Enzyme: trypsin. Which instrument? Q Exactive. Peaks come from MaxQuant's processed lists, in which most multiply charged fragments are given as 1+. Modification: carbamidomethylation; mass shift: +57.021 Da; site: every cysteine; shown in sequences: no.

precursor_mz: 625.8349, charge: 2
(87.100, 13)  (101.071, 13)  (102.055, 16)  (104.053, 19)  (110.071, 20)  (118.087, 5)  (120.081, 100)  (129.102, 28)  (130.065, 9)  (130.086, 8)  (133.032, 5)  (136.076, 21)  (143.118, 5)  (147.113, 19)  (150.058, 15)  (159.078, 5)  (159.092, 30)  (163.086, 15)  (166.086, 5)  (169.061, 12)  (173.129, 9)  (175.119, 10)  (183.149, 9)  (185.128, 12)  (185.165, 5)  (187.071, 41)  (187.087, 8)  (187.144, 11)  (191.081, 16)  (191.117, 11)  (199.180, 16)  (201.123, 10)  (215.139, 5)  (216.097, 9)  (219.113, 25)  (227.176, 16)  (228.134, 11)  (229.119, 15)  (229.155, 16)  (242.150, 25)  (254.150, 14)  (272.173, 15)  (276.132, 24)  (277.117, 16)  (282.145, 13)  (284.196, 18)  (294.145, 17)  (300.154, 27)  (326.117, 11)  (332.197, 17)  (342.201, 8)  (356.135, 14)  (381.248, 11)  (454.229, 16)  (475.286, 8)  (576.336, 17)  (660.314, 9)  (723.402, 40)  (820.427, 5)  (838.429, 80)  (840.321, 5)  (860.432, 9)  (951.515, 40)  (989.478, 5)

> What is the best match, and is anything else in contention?
EGLLDFTNTLK
How sure: 0.99

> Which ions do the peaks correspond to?
| m/z | ion |
|---|---|
| 147.11 | y1 |
| 475.29 | y4 |
| 576.34 | y5 |
| 723.40 | y6 |
| 838.43 | y7 |
| 951.52 | y8 |
| 187.07 | b2 |
| 300.15 | b3 |
| 129.10 | y1-H2O |
| 130.09 | y1-NH3 |
| 820.43 | y7-H2O |
| 169.06 | b2-H2O |
| 282.15 | b3-H2O |
| 102.06 | a1 |
| 159.08 | a2 |
| 284.20 | internal GLL |
| 342.20 | internal LLD |
| 120.08 | F immonium |

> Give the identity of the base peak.
The peak at m/z 120.081 comes from F immonium, that is, the immonium ion of phenylalanine.